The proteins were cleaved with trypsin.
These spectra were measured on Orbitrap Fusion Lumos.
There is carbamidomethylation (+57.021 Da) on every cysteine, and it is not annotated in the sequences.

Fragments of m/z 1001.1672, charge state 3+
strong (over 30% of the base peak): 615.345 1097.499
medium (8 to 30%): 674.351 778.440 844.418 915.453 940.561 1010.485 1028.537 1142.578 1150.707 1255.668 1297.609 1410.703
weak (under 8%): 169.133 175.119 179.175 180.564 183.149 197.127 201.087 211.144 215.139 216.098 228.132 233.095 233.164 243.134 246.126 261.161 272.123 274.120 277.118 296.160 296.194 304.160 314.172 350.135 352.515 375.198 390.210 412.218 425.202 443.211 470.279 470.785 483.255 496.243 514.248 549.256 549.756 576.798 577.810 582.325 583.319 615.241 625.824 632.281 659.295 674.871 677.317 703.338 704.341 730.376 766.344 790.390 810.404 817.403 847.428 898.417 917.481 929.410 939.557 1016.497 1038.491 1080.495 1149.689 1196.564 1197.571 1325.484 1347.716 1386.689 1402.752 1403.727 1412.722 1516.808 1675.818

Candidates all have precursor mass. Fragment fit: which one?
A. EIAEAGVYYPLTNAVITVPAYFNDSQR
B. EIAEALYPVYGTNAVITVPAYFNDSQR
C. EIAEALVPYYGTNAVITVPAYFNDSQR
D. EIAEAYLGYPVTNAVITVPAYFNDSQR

Option: D; peptide: EIAEAYLGYPVTNAVITVPAYFNDSQR. Count the b and y ions that match: 13 for A, 14 for B, 13 for C and 17 for D.

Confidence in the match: 0.99
Assignments: 1097.499 -> y9 | 1297.609 -> y11 | 1410.703 -> y12 | 1010.485 -> b9 | 929.410 -> y7 | 582.325 -> internal PVTNAV | 175.119 -> y1 | 496.243 -> b5-H2O | 483.255 -> internal PVTNA | 1197.571 -> y10 isotope | 549.756 -> y9^2 isotope | 272.123 -> internal AEA | 215.139 -> a2 | 1196.564 -> y10 | 514.248 -> b5 | 390.210 -> y3 | 677.317 -> b6 | 549.256 -> y9^2 | 659.295 -> b6-H2O | 847.428 -> b8 | 425.202 -> b4-H2O | 243.134 -> b2 | 296.160 -> b3-H2O | 1080.495 -> y9-NH3 | 766.344 -> y6 | 443.211 -> b4 | 790.390 -> b7 | 314.172 -> b3 | 412.218 -> internal PVTN